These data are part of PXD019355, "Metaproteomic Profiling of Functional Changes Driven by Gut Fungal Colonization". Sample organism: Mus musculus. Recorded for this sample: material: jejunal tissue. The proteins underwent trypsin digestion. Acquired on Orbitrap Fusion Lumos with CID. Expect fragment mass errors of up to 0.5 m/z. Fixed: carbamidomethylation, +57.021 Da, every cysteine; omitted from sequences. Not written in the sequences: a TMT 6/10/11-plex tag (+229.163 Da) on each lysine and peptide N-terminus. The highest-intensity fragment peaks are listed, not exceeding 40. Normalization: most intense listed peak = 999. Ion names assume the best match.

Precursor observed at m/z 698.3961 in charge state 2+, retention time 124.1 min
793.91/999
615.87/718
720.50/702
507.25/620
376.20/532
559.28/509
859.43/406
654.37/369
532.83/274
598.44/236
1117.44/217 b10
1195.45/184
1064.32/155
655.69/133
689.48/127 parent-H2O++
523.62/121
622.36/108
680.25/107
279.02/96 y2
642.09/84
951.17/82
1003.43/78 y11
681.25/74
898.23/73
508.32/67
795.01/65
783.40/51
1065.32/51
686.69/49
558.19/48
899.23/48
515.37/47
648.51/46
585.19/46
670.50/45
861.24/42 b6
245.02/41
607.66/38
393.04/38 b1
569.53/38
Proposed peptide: YGNAILAGGAIF
Probability correct: 40%
Runners-up: none found